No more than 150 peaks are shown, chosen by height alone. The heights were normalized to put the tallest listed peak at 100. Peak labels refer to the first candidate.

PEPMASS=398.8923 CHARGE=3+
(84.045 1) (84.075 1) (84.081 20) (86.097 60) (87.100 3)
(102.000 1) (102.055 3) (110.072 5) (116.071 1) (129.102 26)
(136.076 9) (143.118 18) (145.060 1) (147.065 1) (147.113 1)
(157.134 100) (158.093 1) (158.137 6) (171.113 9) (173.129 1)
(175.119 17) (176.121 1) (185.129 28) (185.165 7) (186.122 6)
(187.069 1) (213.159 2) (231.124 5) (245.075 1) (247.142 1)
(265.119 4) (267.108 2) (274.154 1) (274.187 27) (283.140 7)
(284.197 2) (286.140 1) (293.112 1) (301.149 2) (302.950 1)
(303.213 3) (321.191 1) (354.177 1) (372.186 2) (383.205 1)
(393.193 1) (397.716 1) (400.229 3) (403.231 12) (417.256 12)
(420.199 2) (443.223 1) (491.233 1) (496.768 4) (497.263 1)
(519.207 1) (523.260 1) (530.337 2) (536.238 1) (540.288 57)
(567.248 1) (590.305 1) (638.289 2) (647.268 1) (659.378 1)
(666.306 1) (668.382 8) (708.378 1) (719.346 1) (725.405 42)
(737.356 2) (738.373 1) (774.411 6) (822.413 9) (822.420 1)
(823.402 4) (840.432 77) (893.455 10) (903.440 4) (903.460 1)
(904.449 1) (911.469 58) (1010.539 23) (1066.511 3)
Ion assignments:
ion	m/z
y1 +R	175.119
y2 +V	274.187
y3 +E	403.231
y4 +H	540.288
y5 +K	668.382
y6 +G	725.405
y7 +N(deam)	840.432
y8 +A	911.469
y9 +V	1010.539
b2 +AI	185.129
b3 +V	284.197
y1-NH3	158.093
y4-NH3	523.260
y6-NH3	708.378
y7-H2O	822.420
y7-NH3	823.402
y8-H2O	893.455
y9-H2O^2+	496.768
b9-H2O	903.460
a2	157.134
VA-CO internal	143.118
VA internal	171.113
IV-CO internal	185.165
GK internal	186.122
AN(deam) internal	187.069
IV internal	213.159
HE internal	267.108
VAN(deam) internal	286.140
N(deam)GK internal	301.149
AN(deam)GK internal	372.186
immonium E-H2O	84.045
immonium K-NH3	84.081
immonium L/I	86.097
immonium E	102.055
immonium H	110.072
immonium L/I iso1	87.100
a2 iso1	158.137
y1 iso1	176.121
Top hit: AIVAN(deam)GKHEVR - very strong
Modifications: deamidation on N5 | Formula: C51H87N17O16 | Backbone bonds with an ion: 9 of 10 | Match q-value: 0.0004 | Neutral mass: 1193.655 Da | Order taken from the database: A1-I2

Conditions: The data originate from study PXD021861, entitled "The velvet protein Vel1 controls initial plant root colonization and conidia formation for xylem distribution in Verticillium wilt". Organism: Verticillium dahliae JR2. Experimental condition: strain: JR2; material: mycelium; medium: potato dextrose medium; time: 72 h growth; extract: GFP-Trap affinity pull-down. Proteins were cut into peptides with trypsin. Recorded on Q Exactive HF. Note that fragments of known charge are reported as if singly charged.